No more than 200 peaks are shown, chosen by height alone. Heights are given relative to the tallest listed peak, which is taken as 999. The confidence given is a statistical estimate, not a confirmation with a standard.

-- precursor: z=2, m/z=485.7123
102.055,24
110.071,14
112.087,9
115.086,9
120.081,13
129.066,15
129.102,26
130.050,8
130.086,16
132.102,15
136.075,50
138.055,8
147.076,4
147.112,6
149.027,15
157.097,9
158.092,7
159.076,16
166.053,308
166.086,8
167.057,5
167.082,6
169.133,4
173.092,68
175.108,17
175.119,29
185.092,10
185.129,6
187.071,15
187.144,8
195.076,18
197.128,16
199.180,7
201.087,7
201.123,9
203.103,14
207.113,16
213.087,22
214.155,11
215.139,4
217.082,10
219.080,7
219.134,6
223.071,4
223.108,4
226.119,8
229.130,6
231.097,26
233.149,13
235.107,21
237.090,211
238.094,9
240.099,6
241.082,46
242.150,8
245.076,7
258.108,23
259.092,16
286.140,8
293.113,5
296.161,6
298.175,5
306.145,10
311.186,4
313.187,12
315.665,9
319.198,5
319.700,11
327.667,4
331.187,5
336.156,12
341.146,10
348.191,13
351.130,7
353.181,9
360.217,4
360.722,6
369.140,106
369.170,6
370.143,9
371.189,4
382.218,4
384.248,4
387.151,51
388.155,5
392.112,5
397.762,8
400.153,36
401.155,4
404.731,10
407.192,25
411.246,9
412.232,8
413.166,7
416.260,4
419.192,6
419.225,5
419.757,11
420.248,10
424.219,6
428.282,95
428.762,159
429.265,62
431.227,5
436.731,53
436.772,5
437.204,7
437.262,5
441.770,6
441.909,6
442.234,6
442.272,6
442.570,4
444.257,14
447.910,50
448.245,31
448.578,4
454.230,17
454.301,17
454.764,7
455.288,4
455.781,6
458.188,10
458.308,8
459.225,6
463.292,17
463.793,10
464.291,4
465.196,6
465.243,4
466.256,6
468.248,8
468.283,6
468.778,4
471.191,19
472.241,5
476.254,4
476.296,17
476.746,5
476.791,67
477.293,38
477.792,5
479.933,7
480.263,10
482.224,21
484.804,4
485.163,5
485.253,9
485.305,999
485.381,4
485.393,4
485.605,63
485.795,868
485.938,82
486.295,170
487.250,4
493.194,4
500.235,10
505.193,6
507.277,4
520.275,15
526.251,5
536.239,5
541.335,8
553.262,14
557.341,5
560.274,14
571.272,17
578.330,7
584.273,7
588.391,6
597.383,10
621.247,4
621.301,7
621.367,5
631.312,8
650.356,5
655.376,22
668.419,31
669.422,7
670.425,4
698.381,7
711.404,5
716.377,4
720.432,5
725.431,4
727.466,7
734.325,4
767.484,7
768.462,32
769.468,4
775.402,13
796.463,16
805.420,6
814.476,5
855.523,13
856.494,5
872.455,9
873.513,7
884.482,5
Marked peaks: y1+ +M[Oxidation] 166.053 | y2+ +A 237.090 | y3+ +Y 400.153 | y4+ +A 471.191 | y5+ +I 584.273 | b2+ +EE 259.092 | b3+ +Q 387.151 | b4+ +I 500.235 | b5+ +A 571.272 | y2-CH4SO+ 173.092 | y2-H2O+ 219.080 | y3-CH4SO+ 336.156 | y4-CH4SO+ 407.192 | y5-CH4SO+ 520.275 | b2-H2O+ 241.082 | b3-H2O+ 369.140 | b4-H2O+ 482.224 | b5-H2O+ 553.262 | a1+ 102.055 | a2+ 231.097 | a4+ 472.241 | internal AYA 306.145 | internal QIA 313.187 | internal IAY 348.191 | internal EQI-H2O 353.181 | internal EQI 371.189 | internal IAYA 419.225 | imm. Y 136.075 | y1+ isotope 167.057 | y2+ isotope 238.094 | b3-H2O+ isotope 370.143 | b3+ isotope 388.155 | y3+ isotope 401.155
Proposed peptides:
#1 EEQIAYAM[Oxidation]: confident
Elemental formula: C41H63N9O16S
Matched intensity: 23%
Source protein: 26S proteasome non-ATPase regulatory subunit 4 (PSMD4, P55036)
Protein's organism: Homo sapiens
Measured neutral mass: 969.410 Da

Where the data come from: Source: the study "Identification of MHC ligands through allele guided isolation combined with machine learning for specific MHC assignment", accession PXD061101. The sample comes from Homo sapiens. Recorded for this sample: strain: LP-1; material: cell line MHC class I immunopeptides; extract: 50% acetonitrile C18 elution. Take into account that no protease digestion was applied to these peptides. Acquired on Q Exactive with HCD.